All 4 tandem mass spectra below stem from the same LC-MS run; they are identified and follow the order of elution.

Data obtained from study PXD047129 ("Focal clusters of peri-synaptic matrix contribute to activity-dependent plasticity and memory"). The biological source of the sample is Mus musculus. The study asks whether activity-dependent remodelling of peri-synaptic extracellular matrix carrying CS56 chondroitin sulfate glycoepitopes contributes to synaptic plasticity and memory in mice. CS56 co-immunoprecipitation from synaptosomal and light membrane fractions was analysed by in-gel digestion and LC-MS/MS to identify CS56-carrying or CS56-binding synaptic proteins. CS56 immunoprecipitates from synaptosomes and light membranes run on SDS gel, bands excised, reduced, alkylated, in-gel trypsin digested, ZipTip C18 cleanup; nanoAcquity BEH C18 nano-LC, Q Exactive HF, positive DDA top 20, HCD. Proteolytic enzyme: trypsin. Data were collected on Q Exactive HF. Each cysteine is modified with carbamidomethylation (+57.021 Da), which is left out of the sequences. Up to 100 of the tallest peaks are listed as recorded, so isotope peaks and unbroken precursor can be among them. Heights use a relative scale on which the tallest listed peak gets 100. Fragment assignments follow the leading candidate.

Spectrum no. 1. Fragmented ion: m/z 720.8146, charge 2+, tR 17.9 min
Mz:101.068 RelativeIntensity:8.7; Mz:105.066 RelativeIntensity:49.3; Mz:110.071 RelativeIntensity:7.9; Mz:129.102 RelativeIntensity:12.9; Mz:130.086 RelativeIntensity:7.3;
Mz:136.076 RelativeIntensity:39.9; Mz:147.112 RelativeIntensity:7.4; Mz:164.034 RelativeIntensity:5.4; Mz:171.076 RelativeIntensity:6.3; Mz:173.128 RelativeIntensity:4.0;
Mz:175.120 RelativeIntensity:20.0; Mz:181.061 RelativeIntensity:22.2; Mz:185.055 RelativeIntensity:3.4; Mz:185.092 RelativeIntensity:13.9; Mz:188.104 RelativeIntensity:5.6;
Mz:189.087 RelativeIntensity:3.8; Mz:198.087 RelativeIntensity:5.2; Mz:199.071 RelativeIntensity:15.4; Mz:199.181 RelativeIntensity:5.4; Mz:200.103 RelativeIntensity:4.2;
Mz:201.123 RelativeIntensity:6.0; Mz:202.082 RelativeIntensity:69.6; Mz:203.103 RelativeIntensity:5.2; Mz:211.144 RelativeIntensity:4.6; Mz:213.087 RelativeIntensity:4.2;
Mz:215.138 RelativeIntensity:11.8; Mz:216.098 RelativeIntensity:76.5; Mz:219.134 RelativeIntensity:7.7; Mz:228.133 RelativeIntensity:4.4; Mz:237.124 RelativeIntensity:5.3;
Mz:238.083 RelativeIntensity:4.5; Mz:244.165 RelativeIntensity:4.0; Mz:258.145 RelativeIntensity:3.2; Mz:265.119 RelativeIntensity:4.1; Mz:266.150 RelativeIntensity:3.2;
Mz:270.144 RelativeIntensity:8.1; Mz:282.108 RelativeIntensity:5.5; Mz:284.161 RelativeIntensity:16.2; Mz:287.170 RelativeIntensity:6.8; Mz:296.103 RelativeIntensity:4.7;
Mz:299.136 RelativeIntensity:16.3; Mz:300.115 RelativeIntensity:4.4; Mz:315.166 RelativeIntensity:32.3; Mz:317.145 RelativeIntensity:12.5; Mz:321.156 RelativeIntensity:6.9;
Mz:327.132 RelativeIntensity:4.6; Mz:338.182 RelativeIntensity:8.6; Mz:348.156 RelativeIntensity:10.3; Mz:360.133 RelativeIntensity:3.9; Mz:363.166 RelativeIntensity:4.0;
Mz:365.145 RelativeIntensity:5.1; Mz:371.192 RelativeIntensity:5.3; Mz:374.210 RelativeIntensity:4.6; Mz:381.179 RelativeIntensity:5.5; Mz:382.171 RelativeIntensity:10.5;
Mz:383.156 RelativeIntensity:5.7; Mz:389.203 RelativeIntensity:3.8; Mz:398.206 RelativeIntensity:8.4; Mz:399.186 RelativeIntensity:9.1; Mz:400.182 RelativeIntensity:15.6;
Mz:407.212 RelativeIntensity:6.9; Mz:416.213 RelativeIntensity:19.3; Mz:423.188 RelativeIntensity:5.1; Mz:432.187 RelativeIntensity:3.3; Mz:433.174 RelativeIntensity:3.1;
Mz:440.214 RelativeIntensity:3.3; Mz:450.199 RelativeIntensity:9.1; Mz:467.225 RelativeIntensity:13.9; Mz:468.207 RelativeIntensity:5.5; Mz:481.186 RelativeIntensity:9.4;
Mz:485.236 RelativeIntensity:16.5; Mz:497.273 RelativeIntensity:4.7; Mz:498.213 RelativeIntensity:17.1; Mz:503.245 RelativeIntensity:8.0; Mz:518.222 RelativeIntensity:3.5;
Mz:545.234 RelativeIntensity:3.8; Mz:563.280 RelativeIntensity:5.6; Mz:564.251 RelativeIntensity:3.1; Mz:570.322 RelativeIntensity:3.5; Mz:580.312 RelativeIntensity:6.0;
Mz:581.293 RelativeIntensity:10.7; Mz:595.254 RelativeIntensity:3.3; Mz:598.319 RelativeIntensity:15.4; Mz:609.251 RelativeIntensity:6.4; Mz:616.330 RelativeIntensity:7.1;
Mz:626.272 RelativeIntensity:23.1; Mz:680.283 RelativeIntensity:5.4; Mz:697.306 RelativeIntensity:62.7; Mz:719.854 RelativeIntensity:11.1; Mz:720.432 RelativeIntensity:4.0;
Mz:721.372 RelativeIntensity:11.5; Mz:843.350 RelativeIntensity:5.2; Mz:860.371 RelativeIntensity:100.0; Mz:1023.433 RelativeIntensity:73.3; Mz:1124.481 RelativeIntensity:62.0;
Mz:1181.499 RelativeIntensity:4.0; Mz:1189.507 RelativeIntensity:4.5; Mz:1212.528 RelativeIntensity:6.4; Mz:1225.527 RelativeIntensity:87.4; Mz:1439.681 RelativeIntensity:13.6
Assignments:
  136.076 immonium Y
  175.120 y1
  185.092 int(TT-H2O)
  188.104 a2
  198.087 b2-H2O
  199.071 b2-NH3
  200.103 int(AQ)
  203.103 int(TT)
  216.098 b2
  237.124 int(TY-CO)
  265.119 int(TY)
  299.136 b3-H2O
  300.115 b3-NH3
  317.145 b3
  321.156 y2-NH3
  327.132 int(YY)
  338.182 y2
  360.133 int(AQC)
  363.166 int(YAQ)
  400.182 b4-H2O
  481.186 y3-NH3
  498.213 y3
  626.272 y4
  680.283 y5-NH3
  697.306 y5
  843.350 y6-NH3
  860.371 y6
  1023.433 y7
  1124.481 y8
  1225.527 y9
Shortlist:
  SQTTYYAQCYR: near certain, 99%

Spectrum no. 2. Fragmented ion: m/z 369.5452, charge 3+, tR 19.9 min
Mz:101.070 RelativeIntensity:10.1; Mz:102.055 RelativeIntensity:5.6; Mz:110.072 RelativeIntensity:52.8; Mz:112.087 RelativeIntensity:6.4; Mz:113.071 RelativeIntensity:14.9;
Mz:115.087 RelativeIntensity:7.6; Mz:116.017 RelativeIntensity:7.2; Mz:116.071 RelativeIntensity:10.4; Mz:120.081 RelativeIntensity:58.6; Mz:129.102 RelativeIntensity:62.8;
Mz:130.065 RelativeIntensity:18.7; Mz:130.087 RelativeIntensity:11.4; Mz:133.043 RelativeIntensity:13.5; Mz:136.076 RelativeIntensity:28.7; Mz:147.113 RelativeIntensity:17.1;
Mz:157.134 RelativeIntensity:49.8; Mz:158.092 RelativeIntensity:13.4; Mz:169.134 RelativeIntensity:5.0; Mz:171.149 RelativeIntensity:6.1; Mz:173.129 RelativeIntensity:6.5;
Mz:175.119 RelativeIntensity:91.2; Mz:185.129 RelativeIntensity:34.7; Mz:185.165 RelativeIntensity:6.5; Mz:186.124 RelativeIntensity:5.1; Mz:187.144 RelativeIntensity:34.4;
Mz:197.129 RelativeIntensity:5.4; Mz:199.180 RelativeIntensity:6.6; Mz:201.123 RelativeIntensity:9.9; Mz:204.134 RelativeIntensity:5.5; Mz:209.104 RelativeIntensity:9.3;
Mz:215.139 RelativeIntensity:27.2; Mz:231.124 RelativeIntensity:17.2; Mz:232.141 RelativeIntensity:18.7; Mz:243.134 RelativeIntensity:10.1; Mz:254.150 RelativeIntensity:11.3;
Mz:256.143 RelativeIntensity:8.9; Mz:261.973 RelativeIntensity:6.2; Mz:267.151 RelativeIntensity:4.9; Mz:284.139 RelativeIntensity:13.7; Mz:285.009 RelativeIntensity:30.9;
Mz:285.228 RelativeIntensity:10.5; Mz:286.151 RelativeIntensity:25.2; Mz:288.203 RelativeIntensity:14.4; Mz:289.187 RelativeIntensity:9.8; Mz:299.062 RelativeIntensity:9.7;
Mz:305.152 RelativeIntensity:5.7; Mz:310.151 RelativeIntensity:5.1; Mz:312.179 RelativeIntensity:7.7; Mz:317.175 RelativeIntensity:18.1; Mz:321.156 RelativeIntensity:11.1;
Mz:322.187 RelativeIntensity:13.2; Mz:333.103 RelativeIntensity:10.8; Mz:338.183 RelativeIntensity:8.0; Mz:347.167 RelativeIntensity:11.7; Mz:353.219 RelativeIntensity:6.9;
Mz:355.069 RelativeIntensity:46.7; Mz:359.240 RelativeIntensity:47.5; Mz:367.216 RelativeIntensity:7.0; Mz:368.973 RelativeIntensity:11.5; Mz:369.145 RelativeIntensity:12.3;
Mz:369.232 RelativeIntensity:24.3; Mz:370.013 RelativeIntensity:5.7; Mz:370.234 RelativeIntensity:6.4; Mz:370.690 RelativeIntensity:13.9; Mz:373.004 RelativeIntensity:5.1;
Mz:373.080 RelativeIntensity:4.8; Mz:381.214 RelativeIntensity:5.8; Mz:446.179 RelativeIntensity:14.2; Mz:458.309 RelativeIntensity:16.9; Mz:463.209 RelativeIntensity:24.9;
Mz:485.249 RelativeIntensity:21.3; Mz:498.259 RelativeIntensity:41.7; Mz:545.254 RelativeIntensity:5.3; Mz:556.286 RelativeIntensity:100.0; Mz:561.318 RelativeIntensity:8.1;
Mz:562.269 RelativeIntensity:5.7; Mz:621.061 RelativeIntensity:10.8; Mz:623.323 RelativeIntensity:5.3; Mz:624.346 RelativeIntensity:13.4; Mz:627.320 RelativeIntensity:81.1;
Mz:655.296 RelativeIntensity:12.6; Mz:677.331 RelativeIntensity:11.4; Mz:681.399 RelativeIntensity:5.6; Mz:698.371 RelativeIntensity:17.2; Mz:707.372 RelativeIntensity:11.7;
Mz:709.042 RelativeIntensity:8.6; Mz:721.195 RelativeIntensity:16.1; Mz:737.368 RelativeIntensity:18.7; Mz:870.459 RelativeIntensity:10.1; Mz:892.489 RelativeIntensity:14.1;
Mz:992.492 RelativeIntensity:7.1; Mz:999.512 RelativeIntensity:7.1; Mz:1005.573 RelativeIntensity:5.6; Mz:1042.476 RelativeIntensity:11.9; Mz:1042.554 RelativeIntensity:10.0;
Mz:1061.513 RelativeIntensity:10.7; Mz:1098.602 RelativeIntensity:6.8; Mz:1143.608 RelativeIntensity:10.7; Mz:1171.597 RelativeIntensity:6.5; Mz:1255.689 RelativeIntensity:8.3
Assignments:
  101.070 immonium Q
  120.081 immonium F
  129.102 y1-H2O
  130.087 y1-NH3
  147.113 y1
  186.124 y2-H2O
  187.144 a2
  197.129 b2-H2O
  204.134 y2
  215.139 b2
  254.150 b3-H2O
  707.372 y6
  892.489 y8
  1005.573 y9
Shortlist:
  TLGKFDQLGK: very likely, 90%

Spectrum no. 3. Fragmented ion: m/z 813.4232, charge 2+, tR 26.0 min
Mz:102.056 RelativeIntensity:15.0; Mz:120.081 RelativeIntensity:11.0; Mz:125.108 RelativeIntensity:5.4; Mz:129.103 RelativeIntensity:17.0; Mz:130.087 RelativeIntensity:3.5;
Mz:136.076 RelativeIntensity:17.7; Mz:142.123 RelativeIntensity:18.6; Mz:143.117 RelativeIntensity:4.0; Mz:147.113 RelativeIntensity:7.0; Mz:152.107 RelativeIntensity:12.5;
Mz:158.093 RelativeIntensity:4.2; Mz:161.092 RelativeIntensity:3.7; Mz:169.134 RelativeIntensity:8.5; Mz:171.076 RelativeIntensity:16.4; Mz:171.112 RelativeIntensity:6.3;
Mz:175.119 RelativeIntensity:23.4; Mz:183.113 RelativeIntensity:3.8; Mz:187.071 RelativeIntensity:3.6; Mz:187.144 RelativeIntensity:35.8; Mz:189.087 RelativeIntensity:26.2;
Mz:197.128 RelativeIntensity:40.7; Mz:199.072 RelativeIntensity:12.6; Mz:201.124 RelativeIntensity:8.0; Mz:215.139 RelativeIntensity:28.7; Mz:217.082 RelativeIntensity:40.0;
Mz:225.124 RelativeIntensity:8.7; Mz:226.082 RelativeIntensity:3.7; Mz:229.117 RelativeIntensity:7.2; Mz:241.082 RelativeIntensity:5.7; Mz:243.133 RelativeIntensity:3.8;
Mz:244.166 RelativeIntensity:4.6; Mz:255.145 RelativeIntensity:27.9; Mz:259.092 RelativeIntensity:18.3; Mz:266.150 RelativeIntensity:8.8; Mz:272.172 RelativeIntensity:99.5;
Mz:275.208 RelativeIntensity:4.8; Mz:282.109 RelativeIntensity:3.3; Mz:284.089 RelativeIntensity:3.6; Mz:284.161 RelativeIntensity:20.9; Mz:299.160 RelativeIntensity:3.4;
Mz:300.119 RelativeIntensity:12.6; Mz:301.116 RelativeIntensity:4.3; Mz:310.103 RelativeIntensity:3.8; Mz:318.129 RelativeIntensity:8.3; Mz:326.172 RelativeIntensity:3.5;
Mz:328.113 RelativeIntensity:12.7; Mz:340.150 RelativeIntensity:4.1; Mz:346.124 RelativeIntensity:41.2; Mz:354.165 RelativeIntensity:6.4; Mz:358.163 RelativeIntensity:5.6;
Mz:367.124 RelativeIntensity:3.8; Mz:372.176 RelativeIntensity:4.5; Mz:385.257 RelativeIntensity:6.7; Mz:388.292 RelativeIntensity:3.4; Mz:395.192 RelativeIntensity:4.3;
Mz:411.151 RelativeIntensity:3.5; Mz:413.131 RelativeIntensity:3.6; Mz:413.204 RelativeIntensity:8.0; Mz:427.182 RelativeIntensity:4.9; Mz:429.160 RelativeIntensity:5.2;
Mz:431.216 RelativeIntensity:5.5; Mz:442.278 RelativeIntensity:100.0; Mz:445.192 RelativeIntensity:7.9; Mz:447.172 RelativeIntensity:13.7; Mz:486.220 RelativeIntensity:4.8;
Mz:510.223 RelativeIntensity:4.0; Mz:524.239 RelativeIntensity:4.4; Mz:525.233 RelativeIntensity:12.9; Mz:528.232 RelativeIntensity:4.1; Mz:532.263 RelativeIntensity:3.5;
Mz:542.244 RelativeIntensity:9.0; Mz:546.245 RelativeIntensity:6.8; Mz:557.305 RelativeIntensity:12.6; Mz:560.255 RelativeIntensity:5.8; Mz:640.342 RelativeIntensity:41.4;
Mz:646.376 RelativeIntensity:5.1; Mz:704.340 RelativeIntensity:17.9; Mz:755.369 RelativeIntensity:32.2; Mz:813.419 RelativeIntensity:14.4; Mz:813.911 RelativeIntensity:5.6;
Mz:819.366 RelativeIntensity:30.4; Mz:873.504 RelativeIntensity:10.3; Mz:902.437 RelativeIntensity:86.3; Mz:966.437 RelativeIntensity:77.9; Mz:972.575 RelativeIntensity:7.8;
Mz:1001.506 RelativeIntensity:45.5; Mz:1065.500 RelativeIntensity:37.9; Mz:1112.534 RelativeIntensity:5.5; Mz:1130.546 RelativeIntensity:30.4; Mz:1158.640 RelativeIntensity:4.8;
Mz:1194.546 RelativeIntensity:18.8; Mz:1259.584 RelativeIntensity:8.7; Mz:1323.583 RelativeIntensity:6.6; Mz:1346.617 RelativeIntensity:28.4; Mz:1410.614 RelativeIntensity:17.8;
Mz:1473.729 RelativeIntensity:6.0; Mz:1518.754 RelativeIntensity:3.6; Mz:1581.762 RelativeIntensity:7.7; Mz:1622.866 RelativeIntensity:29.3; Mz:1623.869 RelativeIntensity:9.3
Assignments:
  102.056 immonium E
  129.103 y1-H2O
  130.087 y1-NH3
  147.113 y1
  197.128 a2
  225.124 b2
  275.208 y2
  326.172 a3
  354.165 b3
  388.292 y3
  525.233 b5
  646.376 y5
  813.419 parent++
  873.504 y7
  972.575 y8
  1158.640 y10
Shortlist:
  [Gln->pyro-Glu]-QLENGEVNIEELKK: very likely, 90%
Looks chimeric with: LTSEEVFDM[Oxidation]DGIPR (2+), giving y1 175.119, b2 215.139, y2 272.172, y3 385.257, b4 431.216, y4 442.278, y5 557.305, b5 560.255, y6 704.340, y7 819.366, y8 966.437, y9 1065.500, y10 1194.546, y11 1323.583, y12 1410.614

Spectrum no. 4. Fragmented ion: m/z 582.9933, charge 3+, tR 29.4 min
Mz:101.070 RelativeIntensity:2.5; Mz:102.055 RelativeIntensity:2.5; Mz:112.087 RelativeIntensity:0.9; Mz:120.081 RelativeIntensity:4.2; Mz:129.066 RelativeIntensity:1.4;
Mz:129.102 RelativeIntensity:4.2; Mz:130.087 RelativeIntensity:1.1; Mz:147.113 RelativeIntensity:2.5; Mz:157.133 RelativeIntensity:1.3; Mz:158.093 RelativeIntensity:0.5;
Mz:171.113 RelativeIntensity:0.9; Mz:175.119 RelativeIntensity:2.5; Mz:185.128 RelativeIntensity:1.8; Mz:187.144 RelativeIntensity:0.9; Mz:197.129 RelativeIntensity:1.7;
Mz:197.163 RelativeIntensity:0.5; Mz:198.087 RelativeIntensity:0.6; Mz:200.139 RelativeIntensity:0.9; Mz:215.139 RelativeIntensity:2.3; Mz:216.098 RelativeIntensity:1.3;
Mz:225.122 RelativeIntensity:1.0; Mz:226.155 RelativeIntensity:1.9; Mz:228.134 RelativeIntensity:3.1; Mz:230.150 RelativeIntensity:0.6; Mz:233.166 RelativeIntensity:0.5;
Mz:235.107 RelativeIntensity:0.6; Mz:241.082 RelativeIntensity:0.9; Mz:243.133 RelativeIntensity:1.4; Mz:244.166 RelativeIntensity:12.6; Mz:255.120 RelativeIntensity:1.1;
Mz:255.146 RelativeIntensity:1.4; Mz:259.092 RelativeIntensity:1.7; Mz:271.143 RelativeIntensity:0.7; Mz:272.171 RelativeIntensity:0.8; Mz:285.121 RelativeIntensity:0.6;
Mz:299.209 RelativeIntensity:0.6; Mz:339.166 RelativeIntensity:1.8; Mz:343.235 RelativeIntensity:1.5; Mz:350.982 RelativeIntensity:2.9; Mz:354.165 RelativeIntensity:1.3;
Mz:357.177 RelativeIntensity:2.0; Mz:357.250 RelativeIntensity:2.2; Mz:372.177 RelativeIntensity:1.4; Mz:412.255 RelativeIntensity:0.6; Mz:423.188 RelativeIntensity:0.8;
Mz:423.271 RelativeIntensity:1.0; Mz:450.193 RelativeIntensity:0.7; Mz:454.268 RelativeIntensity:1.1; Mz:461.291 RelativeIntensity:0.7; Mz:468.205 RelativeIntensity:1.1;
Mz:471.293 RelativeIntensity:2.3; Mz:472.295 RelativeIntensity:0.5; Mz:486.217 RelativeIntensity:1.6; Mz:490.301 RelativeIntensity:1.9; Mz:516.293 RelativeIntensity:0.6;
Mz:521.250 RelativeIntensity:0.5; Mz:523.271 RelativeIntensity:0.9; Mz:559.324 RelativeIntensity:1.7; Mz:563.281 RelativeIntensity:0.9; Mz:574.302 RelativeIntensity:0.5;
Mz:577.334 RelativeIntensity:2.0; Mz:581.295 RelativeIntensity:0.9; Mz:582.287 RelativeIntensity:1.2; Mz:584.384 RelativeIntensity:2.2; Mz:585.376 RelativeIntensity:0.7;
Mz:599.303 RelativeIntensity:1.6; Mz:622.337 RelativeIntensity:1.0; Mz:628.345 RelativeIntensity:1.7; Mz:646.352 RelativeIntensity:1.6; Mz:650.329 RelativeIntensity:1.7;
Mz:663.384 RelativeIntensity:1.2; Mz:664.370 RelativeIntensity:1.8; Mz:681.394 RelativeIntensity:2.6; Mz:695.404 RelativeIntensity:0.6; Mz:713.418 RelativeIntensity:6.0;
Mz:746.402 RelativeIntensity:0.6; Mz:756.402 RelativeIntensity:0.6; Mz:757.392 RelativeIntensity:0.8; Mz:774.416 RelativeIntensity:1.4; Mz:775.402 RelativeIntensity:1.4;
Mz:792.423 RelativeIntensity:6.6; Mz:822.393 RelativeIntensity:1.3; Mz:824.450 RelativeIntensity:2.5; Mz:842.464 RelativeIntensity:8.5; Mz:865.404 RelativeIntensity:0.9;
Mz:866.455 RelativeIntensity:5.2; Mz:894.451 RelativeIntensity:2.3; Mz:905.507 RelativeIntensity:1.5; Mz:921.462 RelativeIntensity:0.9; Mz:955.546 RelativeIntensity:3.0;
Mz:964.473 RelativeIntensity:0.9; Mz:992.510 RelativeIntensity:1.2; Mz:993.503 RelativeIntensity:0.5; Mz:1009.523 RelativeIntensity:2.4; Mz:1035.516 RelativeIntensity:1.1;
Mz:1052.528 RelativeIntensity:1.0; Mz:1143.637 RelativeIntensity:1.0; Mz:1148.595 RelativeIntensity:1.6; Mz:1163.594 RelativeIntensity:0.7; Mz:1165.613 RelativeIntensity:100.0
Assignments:
  101.070 immonium Q
  102.055 immonium E
  120.081 immonium F
  129.102 y1-H2O
  130.087 y1-NH3
  147.113 y1
  226.155 y2-H2O
  230.150 b2
  244.166 y2
  339.166 int(ELN-H2O)
  343.235 b3
  354.165 int(IEE-H2O)
  357.177 int(ELN)
  357.250 y3
  372.177 int(IEE)
  454.268 y4-NH3
  471.293 y4
  472.295 y4 iso1
  486.217 int(EELN)
  490.301 b4
  559.324 b5-H2O
  577.334 b5
  646.352 b6-H2O
  664.370 b6
  695.404 y6-H2O
  713.418 y6
  774.416 b7-H2O
  775.402 b7-NH3
  792.423 b7
  824.450 y7-H2O
  842.464 y7
  905.507 b8
  955.546 y8
  1163.594 b10
Shortlist:
  KTLFSSQIEELNLPK: near certain, 99%